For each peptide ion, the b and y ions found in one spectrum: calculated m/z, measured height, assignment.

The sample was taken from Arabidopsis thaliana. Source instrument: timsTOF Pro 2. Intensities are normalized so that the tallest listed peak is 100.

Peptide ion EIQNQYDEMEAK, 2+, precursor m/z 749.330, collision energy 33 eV
347.193 = 27 <y3>
371.193 = 63 <b3>
478.233 = 50 <y4>
485.235 = 60 <b4>
607.276 = 100 <y5>
613.294 = 73 <b5>
722.303 = 36 <y6>
885.366 = 84 <y7>
1013.424 = 60 <y8>
1020.427 = 29 <b8>
1127.467 = 53 <y9>
1255.526 = 26 <y10>

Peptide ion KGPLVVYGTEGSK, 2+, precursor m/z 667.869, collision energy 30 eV
291.166 = 92 <y3>
396.261 = 98 <b4>
495.329 = 40 <b5>
578.278 = 89 <y6>
741.341 = 100 <y7>
840.410 = 93 <y8>
939.478 = 58 <y9>
1052.562 = 70 <y10>
1206.636 = 63 <y12>

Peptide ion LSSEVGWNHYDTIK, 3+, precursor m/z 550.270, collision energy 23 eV
288.155 = 98 <b3>
616.807 = 53 <y10++>
639.335 = 70 <y5>
681.328 = 100 <y11++>
724.844 = 87 <y12++>
759.367 = 70 <b7>
768.360 = 55 <y13++>

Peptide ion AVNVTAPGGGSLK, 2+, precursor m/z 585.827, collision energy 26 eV
285.156 = 47 <b3>
384.224 = 42 <b4>
485.272 = 48 <b5>
518.293 = 46 <y6>
615.346 = 100 <y7>
686.383 = 53 <y8>
787.431 = 58 <y9>
886.499 = 50 <y10>
1000.542 = 54 <y11>

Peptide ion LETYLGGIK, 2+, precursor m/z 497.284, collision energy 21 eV
243.134 = 49 <b2>
344.182 = 31 <b3>
374.240 = 14 <y4>
487.324 = 100 <y5>
620.329 = 36 <b5>
650.387 = 40 <y6>
751.435 = 73 <y7>
880.477 = 35 <y8>

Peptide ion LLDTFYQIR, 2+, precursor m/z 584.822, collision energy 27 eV
342.202 = 99 <b3>
416.262 = 98 <y3>
443.250 = 58 <b4>
579.325 = 59 <y4>
726.393 = 100 <y5>
827.441 = 63 <y6>
942.468 = 71 <y7>
1055.552 = 50 <y8>

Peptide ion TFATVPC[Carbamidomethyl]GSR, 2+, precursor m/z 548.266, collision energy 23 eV
249.123 = 50 <b2>
320.160 = 21 <b3>
421.208 = 24 <b4>
479.203 = 14 <y4>
520.277 = 34 <b5>
576.256 = 100 <y5>
675.324 = 18 <y6>
776.372 = 39 <y7>
777.360 = 31 <b7>
847.409 = 36 <y8>
994.477 = 18 <y9>

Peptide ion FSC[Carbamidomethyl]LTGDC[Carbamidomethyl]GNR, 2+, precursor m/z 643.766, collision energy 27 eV
395.138 = 92 <b3>
506.214 = 100 <y4>
508.222 = 73 <b4>
609.270 = 50 <b5>
621.241 = 56 <y5>
678.262 = 69 <y6>
779.310 = 68 <y7>
781.319 = 81 <b7>
892.394 = 63 <y8>
1052.425 = 98 <y9>

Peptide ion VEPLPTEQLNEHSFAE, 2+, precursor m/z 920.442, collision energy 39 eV
326.171 = 86 <b3>
366.166 = 100 <y3>
719.299 = 68 <y6>
833.342 = 82 <y7>
946.427 = 92 <y8>
1401.628 = 49 <y12>
1611.765 = 46 <y14>

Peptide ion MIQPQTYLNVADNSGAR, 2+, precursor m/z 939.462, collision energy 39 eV
303.178 = 76 <y3>
373.190 = 100 <b3>
390.210 = 86 <y4>
504.252 = 74 <y5>
598.302 = 51 <b5>
690.317 = 48 <y7>
699.349 = 52 <b6>
789.385 = 60 <y8>
862.413 = 39 <b7>
903.428 = 59 <y9>
1016.512 = 39 <y10>
1179.575 = 35 <y11>
1505.734 = 51 <y14>

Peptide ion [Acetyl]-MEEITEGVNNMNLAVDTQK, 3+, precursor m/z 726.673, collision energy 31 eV
376.219 = 65 <y3>
432.144 = 100 <b3>
491.246 = 37 <y4>
545.228 = 33 <b4>
590.314 = 63 <y5>
646.275 = 30 <b5>
661.352 = 67 <y6>
774.436 = 22 <y7>
873.938 = 52 <y16++>
1019.519 = 29 <y9>
1133.562 = 25 <y10>
1159.494 = 37 <b10>

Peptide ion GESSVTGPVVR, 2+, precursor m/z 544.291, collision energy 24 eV
361.135 = 45 <b4>
460.204 = 42 <b5>
470.309 = 42 <y4>
527.330 = 100 <y5>
628.378 = 86 <y6>
727.446 = 54 <y7>
814.478 = 18 <y8>
901.510 = 46 <y9>

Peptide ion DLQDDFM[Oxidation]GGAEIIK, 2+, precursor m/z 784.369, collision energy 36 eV
357.177 = 79 <b3>
373.281 = 95 <y3>
472.204 = 73 <b4>
573.361 = 100 <y5>
587.231 = 57 <b5>
687.404 = 81 <y7>
834.439 = 76 <y8>
981.507 = 46 <y9>
995.378 = 45 <b9>
1096.534 = 59 <y10>
1211.561 = 59 <y11>
1339.620 = 66 <y12>